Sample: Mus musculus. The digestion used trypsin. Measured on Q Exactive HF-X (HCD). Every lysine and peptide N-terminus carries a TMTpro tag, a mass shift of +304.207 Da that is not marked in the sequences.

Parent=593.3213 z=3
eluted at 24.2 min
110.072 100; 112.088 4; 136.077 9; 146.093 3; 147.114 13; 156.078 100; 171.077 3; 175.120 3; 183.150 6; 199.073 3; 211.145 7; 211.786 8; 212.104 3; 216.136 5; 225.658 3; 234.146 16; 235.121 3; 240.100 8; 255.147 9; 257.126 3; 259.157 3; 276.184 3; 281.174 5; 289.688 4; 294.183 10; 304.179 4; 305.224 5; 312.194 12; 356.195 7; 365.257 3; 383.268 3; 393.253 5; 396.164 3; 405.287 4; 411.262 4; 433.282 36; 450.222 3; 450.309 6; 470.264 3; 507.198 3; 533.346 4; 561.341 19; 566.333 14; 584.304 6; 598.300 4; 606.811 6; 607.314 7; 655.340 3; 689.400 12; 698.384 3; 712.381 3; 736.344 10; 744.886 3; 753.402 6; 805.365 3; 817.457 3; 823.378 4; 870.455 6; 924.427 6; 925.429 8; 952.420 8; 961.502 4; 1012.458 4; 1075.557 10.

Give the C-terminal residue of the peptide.
H (histidine).

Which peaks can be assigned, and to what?
y1 +H 156.078, y2 +V 255.147, y3 +T 356.195, y5 +PI 566.333, b1 +Q 433.282, b2 +Q 561.341, b3 +Q 689.400, b4 +Q 817.457, b6 +SG 961.502, b7 +N 1075.557, b8²⁺ +H 606.811, b9²⁺ +P 655.340, b8-NH3²⁺ 598.300, b11-H2O²⁺ 753.402, a1 405.287, a2 533.346, int(PI-CO) 183.150, int(PI) 211.145, int(HP) 235.121, int(QQ) 257.126, int(PIT-H2O) 294.183, int(PIT) 312.194, int(SGNH) 396.164, int(PITV) 411.262, immonium H 110.072, b8²⁺ iso1 607.314

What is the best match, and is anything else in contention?
QQQQSGNHPITVH (very high, 99%)